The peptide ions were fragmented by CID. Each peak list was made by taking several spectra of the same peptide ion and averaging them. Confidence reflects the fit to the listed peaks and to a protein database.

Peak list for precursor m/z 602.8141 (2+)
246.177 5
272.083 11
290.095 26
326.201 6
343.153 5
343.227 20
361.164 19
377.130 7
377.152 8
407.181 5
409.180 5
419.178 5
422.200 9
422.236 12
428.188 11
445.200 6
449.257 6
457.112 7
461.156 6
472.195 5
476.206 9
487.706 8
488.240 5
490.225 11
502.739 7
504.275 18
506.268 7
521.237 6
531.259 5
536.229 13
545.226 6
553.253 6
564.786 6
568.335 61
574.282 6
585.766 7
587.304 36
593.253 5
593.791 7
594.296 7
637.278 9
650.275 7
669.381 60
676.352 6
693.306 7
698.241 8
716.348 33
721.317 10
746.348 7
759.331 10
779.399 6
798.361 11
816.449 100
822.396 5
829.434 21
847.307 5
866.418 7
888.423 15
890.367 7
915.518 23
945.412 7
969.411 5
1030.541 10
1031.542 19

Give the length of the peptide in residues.
Residues: 11.

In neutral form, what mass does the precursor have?
1203.614 Da, calculated as (m/z − 1.00728) × 2.

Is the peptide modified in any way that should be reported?
No modification to report.

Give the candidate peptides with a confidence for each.
  SSDVFTPQPVK 99%

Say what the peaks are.
  246.177 y2
  272.083 b3-H2O
  290.095 b3
  326.201 y3-NH3
  343.227 y3
  422.236 PQPV internal
  449.257 y8-H2O(2+)
  536.229 b5
  568.335 y5
  593.791 precursor-H2O(2+)
  594.296 precursor-NH3(2+)
  637.278 b6
  669.381 y6
  816.449 y7
  915.518 y8
  1030.541 y9